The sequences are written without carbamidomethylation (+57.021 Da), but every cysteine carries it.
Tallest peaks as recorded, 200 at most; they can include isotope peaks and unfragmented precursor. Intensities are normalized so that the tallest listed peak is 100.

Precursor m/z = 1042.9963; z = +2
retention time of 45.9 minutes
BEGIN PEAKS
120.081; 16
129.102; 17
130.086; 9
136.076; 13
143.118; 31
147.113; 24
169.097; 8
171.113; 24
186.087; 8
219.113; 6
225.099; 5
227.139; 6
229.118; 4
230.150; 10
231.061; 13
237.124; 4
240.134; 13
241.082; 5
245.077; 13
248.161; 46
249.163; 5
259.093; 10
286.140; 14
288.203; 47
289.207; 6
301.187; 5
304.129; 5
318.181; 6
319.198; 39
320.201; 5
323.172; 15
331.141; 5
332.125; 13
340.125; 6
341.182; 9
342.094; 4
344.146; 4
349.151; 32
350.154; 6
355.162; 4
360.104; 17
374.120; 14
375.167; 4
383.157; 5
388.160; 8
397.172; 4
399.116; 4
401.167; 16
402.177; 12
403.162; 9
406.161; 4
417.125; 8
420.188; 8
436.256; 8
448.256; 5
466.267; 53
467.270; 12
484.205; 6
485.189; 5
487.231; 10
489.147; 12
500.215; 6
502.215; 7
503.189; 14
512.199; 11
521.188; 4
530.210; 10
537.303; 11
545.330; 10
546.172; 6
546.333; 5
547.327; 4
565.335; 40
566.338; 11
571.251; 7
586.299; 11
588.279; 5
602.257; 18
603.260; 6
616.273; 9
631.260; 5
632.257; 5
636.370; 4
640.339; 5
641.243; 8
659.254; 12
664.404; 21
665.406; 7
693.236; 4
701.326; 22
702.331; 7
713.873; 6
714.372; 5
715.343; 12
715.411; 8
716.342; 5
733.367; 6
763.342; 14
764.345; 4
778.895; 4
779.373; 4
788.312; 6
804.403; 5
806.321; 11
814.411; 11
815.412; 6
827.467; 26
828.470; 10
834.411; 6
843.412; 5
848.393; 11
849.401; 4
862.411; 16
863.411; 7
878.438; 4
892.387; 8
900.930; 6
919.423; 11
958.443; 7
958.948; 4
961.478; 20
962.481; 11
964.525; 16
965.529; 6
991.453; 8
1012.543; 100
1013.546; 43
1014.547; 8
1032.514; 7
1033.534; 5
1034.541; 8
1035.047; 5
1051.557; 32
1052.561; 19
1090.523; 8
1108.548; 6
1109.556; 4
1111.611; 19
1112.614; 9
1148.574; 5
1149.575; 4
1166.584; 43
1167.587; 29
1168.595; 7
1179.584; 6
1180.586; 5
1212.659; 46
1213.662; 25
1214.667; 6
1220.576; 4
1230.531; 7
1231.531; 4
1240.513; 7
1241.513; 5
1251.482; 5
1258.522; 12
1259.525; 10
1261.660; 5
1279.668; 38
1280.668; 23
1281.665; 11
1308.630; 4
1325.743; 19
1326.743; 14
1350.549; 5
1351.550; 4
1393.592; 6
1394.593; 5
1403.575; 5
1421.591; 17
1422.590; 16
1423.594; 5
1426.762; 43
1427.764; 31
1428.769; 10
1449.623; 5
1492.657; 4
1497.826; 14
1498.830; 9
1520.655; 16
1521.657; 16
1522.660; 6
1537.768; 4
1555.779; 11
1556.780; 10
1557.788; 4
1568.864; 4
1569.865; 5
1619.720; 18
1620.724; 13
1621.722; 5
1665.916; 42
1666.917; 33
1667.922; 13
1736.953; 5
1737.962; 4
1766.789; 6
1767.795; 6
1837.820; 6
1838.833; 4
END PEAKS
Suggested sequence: GLDDEEFLDSHYVVFATK
ID confidence: almost certain, 99%
Molecular formula: C95H137N21O32; Monoisotopic mass: 2083.9739 Da; Precursor error: +2.0 ppm; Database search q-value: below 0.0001; Stretches of unproven order: G1-L2
Labelled peaks: 120.081 = Imm-F, 129.102 = y(1)-18, 130.086 = y(1)-17, 136.076 = Imm-Y, 143.118 = a(2), 147.113 = y(1), 171.113 = b(2), 219.113 = int(FA), 225.099 = int(SH), 229.118 = int(LD), 230.150 = y(2)-18, 231.061 = int(DD), 241.082 = int(EE-18), 245.077 = int(DE), 248.161 = y(2), 249.163 = y(2)+i, 259.093 = int(EE), 286.140 = b(3), 301.187 = y(3)-18, 318.181 = int(VFA), 319.198 = y(3), 320.201 = y(3)+i, 340.125 = int(DSH), 342.094 = int(DDE-18), 344.146 = int(LDD), 360.104 = int(DDE), 374.120 = int(DEE), 383.157 = b(4)-18, 388.160 = int(SHY), 401.167 = b(4), 406.161 = int(EEF), 448.256 = y(4)-18, 466.267 = y(4), 467.270 = y(4)+i, 487.231 = int(SHYV), 489.147 = int(DDEE), 502.215 = a(5), 503.189 = int(DSHY), 512.199 = b(5)-18, 521.188 = int(DEEF), 530.210 = b(5), 547.327 = y(5)-18, 565.335 = y(5), 566.338 = y(5)+i, 631.260 = a(6), 640.339 = y(11)(2+), 641.243 = b(6)-18, 659.254 = b(6), 664.404 = y(6), 665.406 = y(6)+i, 713.873 = y(12)(2+), 714.372 = y(12)(2+)+i, 788.312 = b(7)-18, 806.321 = b(7), 827.467 = y(7), 828.470 = y(7)+i, 964.525 = y(8), 965.529 = y(8)+i, 1051.557 = y(9), 1052.561 = y(9)+i, 1148.574 = y(10)-18, 1149.575 = y(10)-18+i, 1166.584 = y(10), 1167.587 = y(10)+i, 1168.595 = y(10)+2i, 1230.531 = a(11), 1231.531 = a(11)+i, 1240.513 = b(11)-18, 1241.513 = b(11)-18+i, 1258.522 = b(11), 1259.525 = b(11)+i, 1261.660 = y(11)-18, 1279.668 = y(11), 1280.668 = y(11)+i, 1281.665 = y(11)+2i, 1393.592 = a(12), 1394.593 = a(12)+i, 1403.575 = b(12)-18, 1421.591 = b(12), 1422.590 = b(12)+i, 1423.594 = b(12)+2i, 1492.657 = a(13), 1520.655 = b(13), 1521.657 = b(13)+i, 1522.660 = b(13)+2i, 1537.768 = y(13)-18, 1555.779 = y(13), 1556.780 = y(13)+i, 1557.788 = y(13)+2i, 1619.720 = b(14), 1620.724 = b(14)+i, 1621.722 = b(14)+2i, 1766.789 = b(15), 1767.795 = b(15)+i, 1837.820 = b(16), 1838.833 = b(16)+i
Another precursor seems to contribute: QGYAPAATITVPAEAAAVDLR/2 at m/z 1043.05, with 186.087 = b(2), 288.203 = y(2), 349.151 = b(3), 420.188 = b(4), 588.279 = b(6), 715.411 = y(7), 1012.543 = y(10), 1111.611 = y(11), 1212.659 = y(12), 1325.743 = y(13), 1497.826 = y(15), 1568.864 = y(16), 1665.916 = y(17), 1736.953 = y(18)

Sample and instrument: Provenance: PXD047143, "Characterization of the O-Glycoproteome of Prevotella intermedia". Sample source (organism): Prevotella intermedia ATCC 25611 = DSM 20706. Recorded for this sample: strain: ATCC 25611. Digestion of the proteins employed trypsin. MS/MS acquired on Orbitrap Fusion Lumos.